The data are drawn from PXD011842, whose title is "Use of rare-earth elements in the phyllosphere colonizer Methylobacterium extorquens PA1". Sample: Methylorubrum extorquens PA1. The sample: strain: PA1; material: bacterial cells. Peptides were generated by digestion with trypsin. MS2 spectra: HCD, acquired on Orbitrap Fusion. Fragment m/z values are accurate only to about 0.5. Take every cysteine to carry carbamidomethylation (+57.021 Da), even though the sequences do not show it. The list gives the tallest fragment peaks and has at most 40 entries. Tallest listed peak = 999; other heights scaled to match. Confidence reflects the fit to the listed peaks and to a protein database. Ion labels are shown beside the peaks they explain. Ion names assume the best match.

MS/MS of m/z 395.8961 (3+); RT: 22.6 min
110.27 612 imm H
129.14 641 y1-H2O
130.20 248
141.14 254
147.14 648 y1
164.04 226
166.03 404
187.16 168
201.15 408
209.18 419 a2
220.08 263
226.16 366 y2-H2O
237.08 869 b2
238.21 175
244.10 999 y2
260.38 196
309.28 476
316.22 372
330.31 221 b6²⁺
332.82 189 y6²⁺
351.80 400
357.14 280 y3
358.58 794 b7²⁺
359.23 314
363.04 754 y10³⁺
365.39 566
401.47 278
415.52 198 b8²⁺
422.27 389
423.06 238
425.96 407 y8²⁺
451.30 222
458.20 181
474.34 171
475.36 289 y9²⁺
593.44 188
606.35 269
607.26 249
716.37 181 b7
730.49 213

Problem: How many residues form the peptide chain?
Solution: It contains 11 residues.

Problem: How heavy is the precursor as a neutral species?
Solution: First m/z − 1.00728, then × 3: 1184.666 Da.

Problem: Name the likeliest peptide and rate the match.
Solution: VHVGEHGILPK, 0.99

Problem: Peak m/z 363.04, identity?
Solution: The ion y10³⁺ accounts for m/z 363.04: the last 10 residues (HVGEHGILPK), charge 3+.

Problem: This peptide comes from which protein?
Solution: phosphoserine transaminase (BK022_21520, A0A1S1P3F0), residues 118 to 128; the same sequence is also encoded elsewhere (other genes: 1).

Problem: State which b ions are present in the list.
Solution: b2, b6, b7 and b8.

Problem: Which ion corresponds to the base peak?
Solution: m/z 244.10 corresponds to y2, i.e. the last 2 residues (PK), charge 1+.